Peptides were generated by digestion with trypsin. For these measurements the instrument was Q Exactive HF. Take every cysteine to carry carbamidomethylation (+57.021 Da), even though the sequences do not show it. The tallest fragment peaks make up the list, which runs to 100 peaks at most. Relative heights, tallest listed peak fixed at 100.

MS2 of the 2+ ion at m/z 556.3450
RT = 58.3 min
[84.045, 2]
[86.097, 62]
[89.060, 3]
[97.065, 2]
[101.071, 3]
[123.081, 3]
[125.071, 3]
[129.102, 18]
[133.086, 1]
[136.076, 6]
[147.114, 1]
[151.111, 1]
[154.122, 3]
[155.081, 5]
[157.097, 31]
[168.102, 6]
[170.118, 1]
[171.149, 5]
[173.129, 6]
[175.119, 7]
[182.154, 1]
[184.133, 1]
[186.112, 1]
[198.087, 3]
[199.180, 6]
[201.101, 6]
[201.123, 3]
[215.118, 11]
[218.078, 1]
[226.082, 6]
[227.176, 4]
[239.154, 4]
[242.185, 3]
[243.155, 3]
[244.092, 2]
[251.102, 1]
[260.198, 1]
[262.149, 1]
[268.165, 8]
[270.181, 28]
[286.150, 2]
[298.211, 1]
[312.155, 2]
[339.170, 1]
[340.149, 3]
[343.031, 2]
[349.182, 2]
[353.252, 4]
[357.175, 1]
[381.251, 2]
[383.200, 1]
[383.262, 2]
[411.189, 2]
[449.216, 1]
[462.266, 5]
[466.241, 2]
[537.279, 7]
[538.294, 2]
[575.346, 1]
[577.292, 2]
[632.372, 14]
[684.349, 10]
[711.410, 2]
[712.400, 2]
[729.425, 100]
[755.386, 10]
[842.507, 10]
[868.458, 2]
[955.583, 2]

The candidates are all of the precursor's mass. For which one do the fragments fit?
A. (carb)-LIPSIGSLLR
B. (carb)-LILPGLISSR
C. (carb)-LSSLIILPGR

Option: B; peptide: (carb)-LILPGLISSR.

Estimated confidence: 0.90
Peak annotations: 86.097 [imm L/I] | 129.102 [a1] | 155.081 [PG internal] | 157.097 [b1] | 173.129 [IS-CO internal] | 175.119 [y1] | 199.180 [IL-CO internal] | 201.123 [IS internal] | 227.176 [IL internal] | 242.185 [a2] | 262.149 [y2] | 268.165 [LPG internal] | 270.181 [b2] | 349.182 [y3] | 381.251 [ILPG internal] | 383.262 [b3] | 462.266 [y4] | 575.346 [y5] | 632.372 [y6] | 711.410 [y7-H2O] | 712.400 [y7-NH3] | 729.425 [y7] | 842.507 [y8] | 955.583 [y9]